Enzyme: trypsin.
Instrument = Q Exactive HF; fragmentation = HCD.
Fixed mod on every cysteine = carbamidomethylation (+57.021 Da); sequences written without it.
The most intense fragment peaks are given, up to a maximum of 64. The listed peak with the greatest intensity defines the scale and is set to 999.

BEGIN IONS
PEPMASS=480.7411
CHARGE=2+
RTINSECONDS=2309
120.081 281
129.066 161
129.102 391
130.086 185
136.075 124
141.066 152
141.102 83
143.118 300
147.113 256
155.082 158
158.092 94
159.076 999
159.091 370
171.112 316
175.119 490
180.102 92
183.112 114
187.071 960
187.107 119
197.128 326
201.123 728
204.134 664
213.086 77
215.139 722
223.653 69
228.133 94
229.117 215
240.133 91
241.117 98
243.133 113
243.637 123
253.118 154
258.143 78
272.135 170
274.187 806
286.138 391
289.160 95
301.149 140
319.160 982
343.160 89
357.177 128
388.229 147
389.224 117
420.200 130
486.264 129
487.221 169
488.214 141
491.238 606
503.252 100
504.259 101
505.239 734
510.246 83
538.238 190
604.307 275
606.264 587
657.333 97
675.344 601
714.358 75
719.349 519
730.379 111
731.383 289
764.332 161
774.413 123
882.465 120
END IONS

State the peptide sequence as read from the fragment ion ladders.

A neutral mass of 959.468 Da follows from the precursor at m/z 480.7411 with charge 2+.

y-ion ladder, read starting at the C-terminus, from H2O plus a proton (19.018):
y1 147.113: +128.095 = K
y2 204.134: +57.021 = G
y3 319.160: +115.026 = perhaps D
y4 505.239: +186.079 = W
y5 604.307: +99.068 = V
y6 675.344: +71.037 = A
y7 774.413: +99.069 = V
Final y -> MH+: 186.06 = a gap that may be W, or A + D, or E + G (this step gives no order)

Start at 1.007 (a proton) and follow the b series from the N-terminus:
b? 187.071: +186.064 = a gap that may be W, or A + D, or E + G (this step gives no order)
b? 286.138: +99.067 = V
b? 357.177: +71.039 = A

So far the sequence reads [186.064 Da]VAVW[115.026 Da]GK, with masses in place of the unread parts.

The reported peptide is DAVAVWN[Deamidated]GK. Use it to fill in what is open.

The gap of 186.064 is DA, calculated 186.064.
The gap of 115.026 is N[Deamidated], calculated 115.027.
The whole peptide comes to 959.471 Da, against 959.468 measured.

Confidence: 99%
Fragment matches: 129.102 -> y1-H2O | 130.086 -> y1-NH3 | 147.113 -> y1 | 159.076 -> a2 | 159.091 -> W immonium | 187.071 -> b2 | 187.107 -> y2-NH3 | 204.134 -> y2 | 258.143 -> a3 | 286.138 -> b3 | 301.149 -> y3-H2O | 319.160 -> y3 | 357.177 -> b4 | 488.214 -> y4-NH3 | 505.239 -> y4 | 604.307 -> y5 | 675.344 -> y6 | 774.413 -> y7